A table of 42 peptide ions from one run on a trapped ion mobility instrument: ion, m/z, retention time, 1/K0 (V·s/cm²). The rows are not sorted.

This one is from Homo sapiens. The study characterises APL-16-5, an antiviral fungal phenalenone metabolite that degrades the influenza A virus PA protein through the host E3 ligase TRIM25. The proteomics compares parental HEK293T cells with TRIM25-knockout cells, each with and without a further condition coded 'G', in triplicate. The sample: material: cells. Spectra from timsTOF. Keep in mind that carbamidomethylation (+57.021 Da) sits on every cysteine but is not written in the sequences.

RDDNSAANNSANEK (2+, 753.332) RT 3.5 min; 1/K0 = 0.948
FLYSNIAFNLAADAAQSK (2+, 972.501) RT 80.4 min; 1/K0 = 1.193
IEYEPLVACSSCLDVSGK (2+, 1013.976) RT 58.1 min; 1/K0 = 1.177
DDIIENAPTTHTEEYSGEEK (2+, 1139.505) RT 29.7 min; 1/K0 = 1.222
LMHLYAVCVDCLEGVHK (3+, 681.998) RT 53.4 min; 1/K0 = 0.957
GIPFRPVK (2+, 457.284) RT 25.5 min; 1/K0 = 0.819
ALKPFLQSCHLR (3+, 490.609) RT 29.6 min; 1/K0 = 0.813
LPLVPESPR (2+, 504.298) RT 41.1 min; 1/K0 = 0.887
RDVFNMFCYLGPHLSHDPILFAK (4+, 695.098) RT 79.1 min; 1/K0 = 0.931
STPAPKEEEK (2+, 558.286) RT 9.4 min; 1/K0 = 0.903
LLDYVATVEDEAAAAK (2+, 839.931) RT 64.1 min; 1/K0 = 1.110
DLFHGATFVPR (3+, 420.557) RT 54.1 min; 1/K0 = 0.776
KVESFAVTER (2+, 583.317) RT 18.3 min; 1/K0 = 0.910
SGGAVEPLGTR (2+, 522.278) RT 18.3 min; 1/K0 = 0.839
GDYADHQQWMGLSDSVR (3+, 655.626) RT 45.1 min; 1/K0 = 0.857
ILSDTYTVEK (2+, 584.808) RT 28.0 min; 1/K0 = 0.905
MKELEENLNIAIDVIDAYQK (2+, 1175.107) RT 81.3 min; 1/K0 = 1.337
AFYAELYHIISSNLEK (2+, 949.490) RT 82.4 min; 1/K0 = 1.229
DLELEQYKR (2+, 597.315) RT 26.9 min; 1/K0 = 0.946
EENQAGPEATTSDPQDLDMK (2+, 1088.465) RT 29.7 min; 1/K0 = 1.214
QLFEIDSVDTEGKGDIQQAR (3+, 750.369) RT 48.7 min; 1/K0 = 0.986
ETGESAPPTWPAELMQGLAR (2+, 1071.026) RT 81.8 min; 1/K0 = 1.211
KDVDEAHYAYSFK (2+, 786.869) RT 23.9 min; 1/K0 = 1.032
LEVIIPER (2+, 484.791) RT 45.8 min; 1/K0 = 0.840
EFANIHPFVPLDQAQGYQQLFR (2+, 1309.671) RT 79.3 min; 1/K0 = 1.330
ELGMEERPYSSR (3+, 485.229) RT 20.6 min; 1/K0 = 0.786
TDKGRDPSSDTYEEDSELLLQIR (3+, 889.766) RT 57.3 min; 1/K0 = 0.957
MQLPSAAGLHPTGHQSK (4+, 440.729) RT 27.4 min; 1/K0 = 0.783
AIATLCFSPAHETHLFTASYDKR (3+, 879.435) RT 52.4 min; 1/K0 = 1.042
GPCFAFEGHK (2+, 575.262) RT 26.5 min; 1/K0 = 0.918
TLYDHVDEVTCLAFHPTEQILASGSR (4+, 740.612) RT 70.9 min; 1/K0 = 0.958
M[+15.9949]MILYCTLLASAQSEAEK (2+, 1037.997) RT 76.4 min; 1/K0 = 1.222
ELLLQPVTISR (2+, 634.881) RT 59.7 min; 1/K0 = 0.962
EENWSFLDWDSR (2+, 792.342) RT 77.9 min; 1/K0 = 1.037
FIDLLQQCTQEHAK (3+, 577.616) RT 46.0 min; 1/K0 = 0.841
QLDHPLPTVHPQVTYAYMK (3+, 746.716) RT 45.3 min; 1/K0 = 0.959
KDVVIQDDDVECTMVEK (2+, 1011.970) RT 35.9 min; 1/K0 = 1.188
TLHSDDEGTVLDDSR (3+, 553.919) RT 19.6 min; 1/K0 = 0.805
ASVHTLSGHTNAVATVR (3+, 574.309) RT 14.4 min; 1/K0 = 0.851
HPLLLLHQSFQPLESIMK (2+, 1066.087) RT 72.3 min; 1/K0 = 1.297
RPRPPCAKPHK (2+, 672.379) RT 6.3 min; 1/K0 = 0.972
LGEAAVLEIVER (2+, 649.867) RT 66.8 min; 1/K0 = 0.955